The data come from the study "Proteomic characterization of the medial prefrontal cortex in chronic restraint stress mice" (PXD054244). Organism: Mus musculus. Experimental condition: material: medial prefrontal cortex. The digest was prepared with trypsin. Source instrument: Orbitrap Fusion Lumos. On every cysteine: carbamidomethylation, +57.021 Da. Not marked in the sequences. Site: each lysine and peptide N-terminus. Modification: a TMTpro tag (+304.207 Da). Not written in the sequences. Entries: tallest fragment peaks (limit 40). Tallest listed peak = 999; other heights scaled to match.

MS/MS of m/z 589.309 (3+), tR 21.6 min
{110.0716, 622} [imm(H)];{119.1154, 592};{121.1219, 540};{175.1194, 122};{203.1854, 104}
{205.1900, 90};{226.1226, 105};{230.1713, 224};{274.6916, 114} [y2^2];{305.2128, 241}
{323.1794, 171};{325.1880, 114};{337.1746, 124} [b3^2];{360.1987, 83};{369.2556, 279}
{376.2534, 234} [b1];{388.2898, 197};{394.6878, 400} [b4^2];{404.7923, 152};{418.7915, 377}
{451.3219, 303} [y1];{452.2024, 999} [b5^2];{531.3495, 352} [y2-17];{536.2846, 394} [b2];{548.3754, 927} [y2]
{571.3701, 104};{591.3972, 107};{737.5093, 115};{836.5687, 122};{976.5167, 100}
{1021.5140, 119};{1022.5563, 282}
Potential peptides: {"ACHDDVTDPK": "99%"}
Elemental formula: C62[13C]14H122N16[15N]4O25S
Theoretical neutral mass: 1764.8962 Da
Intensity explained: 51%
Bonds covered: 7 of 9
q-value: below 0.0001
Protein match: Calcium-activated potassium channel subunit alpha-1 (Kcnma1, Q08460)